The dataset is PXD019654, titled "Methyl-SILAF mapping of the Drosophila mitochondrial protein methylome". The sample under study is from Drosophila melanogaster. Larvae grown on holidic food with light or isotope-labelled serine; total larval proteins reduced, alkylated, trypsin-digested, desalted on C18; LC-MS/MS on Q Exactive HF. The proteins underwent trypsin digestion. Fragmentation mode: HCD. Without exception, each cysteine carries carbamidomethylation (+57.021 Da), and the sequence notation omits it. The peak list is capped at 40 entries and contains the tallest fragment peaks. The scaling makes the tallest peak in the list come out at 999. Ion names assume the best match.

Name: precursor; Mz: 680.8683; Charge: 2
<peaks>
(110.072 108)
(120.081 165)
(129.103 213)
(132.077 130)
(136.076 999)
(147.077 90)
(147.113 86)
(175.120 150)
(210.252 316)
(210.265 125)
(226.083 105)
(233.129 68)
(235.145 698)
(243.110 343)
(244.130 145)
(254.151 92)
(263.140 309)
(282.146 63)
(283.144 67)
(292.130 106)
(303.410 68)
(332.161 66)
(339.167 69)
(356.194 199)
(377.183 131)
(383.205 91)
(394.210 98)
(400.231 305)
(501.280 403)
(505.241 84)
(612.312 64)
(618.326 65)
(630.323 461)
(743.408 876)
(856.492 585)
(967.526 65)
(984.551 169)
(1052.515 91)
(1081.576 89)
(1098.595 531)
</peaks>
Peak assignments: 175.120 y1, 400.231 y3, 501.280 y4, 630.323 y5, 743.408 y6, 856.492 y7, 984.551 y8, 1098.595 y9, 263.140 b2, 377.183 b3, 505.241 b4, 618.326 b5, 383.205 y3-NH3, 612.312 y5-H2O, 967.526 y8-NH3, 1081.576 y9-NH3, 235.145 a2, 243.110 internal NQ, 356.194 internal NQL, 136.076 Y immonium
First choice: YVNQLLETPQR (prob. 99%)
Formula: C60H97N17O19; Calculated mass: 1359.7147 Da; Precursor error: +5.4 ppm; Share of listed intensity explained: 74%; Backbone bonds with an ion: 8 of 10; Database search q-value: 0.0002; From protein: GM14286p (Pdp, Q9W3Q1); Location: 160-170; Species: Drosophila melanogaster; Measured neutral mass: 1359.722 Da; Residues whose order the peaks leave open: Y1-V2, P9-Q10